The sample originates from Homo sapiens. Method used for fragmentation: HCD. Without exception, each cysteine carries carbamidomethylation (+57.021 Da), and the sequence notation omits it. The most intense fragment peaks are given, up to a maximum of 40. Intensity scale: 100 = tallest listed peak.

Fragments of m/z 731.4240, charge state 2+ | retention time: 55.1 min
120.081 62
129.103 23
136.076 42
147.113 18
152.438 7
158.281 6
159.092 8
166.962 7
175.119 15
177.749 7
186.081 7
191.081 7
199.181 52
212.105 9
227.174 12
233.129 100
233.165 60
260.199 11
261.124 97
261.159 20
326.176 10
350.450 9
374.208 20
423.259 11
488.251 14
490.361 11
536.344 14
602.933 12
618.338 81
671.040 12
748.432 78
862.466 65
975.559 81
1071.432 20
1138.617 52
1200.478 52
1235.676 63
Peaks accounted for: 147.113 -> y1 +K | 260.199 -> y2 +L | 423.259 -> y3 +Y | 536.344 -> y4 +L | 748.432 -> y6 +PD | 862.466 -> y7 +N | 975.559 -> y8 +I | 1138.617 -> y9 +Y | 1235.676 -> y10 +P | 618.338 -> y10++ | 227.174 -> b2 +LL | 129.103 -> y1-H2O | 199.181 -> a2 | 212.105 -> internal NP | 233.129 -> internal PY-CO | 261.124 -> internal PY | 374.208 -> internal LPY | 488.251 -> internal PYIN | 136.076 -> imm Y
ID: LLPYINPDLYLK
ID confidence: 0.99
Other possibilities: none in contention
Modified residues: none
Molecular formula: C72H112N14O18
Calculated mass: 1460.8279 Da
Intensity explained: 72%
Protein match: Substance-P receptor (TACR1, P25103)
Protein positions: 269-280
Measured neutral mass: 1460.833 Da